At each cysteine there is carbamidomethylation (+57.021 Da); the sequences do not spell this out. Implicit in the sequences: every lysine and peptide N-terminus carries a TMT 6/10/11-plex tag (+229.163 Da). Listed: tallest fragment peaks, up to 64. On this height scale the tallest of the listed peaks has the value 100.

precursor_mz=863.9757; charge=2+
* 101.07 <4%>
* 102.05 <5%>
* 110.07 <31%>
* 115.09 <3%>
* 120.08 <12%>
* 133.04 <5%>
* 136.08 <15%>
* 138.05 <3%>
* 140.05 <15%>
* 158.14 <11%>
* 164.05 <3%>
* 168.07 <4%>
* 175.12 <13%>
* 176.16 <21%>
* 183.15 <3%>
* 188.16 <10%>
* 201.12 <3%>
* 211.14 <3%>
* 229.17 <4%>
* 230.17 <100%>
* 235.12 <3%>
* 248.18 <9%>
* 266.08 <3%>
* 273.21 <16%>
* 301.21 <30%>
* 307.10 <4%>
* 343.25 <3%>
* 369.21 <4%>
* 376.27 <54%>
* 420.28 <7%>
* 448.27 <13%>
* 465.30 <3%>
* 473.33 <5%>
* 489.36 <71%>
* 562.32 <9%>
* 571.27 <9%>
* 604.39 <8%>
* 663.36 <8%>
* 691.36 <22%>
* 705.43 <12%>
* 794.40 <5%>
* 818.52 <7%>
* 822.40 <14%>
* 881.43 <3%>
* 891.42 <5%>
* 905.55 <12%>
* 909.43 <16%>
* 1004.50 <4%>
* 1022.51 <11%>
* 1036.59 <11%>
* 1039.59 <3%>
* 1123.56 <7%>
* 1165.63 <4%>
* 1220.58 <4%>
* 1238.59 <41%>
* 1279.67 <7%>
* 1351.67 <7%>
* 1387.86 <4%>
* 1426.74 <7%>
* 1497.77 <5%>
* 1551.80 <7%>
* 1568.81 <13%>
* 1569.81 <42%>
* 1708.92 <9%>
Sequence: AFNEMSLTDIK
Match confidence: 99%
Molecular formula: C71[13C]8H129N15[15N]2O23S; Theoretical neutral mass: 1725.9377 Da; Error: -0.5 ppm; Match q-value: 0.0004; Protein match: BTB domain-containing protein (NEMVEDRAFT_v1g244343, A7SCQ0); Location: 270-280; Organism: Nematostella vectensis; Order taken from the database: none
Interpreted peaks:
376.27	y1
489.36	y2
604.39	y3
705.43	y4
818.52	y5
905.55	y6
1036.59	y7
1165.63	y8
1279.67	y9
1426.74	y10
301.21	b1
448.27	b2
562.32	b3
691.36	b4
822.40	b5
909.43	b6
1022.51	b7
1123.56	b8
1238.59	b9
1351.67	b10
891.42	b6-H2O
1004.50	b7-H2O
1220.58	b9-H2O
273.21	a1
420.28	a2
663.36	a4
794.40	a5
881.43	a6
201.12	internal SL
102.05	E immonium
120.08	F immonium
230.17	whole tag

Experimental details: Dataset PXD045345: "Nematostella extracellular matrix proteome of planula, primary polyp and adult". Sample species: Nematostella vectensis. Proteins were subjected to digestion with trypsin. The spectra were recorded on Q Exactive.